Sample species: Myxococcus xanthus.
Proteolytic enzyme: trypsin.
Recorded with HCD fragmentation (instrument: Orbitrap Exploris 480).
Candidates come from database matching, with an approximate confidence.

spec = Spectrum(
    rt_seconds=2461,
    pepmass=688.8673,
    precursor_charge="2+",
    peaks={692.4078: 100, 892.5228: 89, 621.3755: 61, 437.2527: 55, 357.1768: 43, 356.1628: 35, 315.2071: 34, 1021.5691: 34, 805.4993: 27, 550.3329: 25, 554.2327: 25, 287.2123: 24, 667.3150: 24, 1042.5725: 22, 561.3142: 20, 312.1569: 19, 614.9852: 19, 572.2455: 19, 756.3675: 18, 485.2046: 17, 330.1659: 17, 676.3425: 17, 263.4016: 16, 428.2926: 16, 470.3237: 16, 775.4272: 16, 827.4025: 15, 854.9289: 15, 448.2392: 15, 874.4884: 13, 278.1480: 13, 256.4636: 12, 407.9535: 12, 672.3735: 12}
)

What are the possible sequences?
1) (pyro)-QMLESLAALYVR 99%

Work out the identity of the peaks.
[(312.1569, "int LES-H2O"), (330.1659, "int LES"), (356.1628, "b(3)"), (437.2527, "y(3)"), (485.2046, "b(4)"), (550.3329, "y(4)"), (554.2327, "b(5)-H2O"), (572.2455, "b(5)"), (621.3755, "y(5)"), (667.3150, "b(6)-H2O"), (692.4078, "y(6)"), (756.3675, "b(7)"), (805.4993, "y(7)"), (827.4025, "b(8)"), (892.5228, "y(8)"), (1021.5691, "y(9)")]